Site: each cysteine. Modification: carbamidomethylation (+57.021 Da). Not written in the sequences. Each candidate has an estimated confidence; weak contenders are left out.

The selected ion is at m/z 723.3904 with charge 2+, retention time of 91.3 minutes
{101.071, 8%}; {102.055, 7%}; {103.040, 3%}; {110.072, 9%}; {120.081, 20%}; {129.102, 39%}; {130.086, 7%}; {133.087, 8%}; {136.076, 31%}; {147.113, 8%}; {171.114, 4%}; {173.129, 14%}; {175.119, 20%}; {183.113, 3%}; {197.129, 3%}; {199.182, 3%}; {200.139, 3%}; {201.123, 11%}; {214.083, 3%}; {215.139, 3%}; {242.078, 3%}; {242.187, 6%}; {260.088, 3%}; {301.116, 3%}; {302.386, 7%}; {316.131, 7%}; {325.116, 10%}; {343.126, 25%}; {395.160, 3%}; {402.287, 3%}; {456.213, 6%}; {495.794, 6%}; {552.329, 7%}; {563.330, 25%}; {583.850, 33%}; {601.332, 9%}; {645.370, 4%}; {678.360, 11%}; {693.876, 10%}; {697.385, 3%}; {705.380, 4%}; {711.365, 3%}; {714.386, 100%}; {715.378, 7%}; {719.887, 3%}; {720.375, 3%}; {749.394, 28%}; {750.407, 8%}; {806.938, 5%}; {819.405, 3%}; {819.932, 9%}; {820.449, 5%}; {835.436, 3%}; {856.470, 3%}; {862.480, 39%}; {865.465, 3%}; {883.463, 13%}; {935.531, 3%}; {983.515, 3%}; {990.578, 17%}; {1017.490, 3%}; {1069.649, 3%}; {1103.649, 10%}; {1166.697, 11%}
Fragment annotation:
y1 175.12
y5 563.33
y6 678.36
y7 749.39
y8 862.48
y9 990.58
y9 2+ 495.79
y10 1103.65
y10 2+ 552.33
y12 2+ 645.37
b2 214.08
b3 343.13
b4 456.21
b6 697.39
b8 883.46
b3-H2O 325.12
b7-H2O 750.41
parent-H2O 2+ 714.39
int. GL 171.11
int. LK 242.19
immonium E 102.06
immonium F 120.08
Best hit: (+42.01)-NGELKLADFGLAR, probability 0.99
Precursor mass error: -0.8 ppm; Share of listed intensity explained: 55%; Bonds covered: 9 of 12; Protein's organism: Homo sapiens; Neutral mass: 1444.766 Da; Order not fixed by the main ion series: F9-A12

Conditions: In terms of species, the sample is from Homo sapiens. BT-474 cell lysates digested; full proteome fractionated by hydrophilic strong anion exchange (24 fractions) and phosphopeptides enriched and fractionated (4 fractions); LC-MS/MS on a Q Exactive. Conditions of this sample: material: cultured breast cancer cells. Digested with trypsin. The spectra were recorded with HCD fragmentation.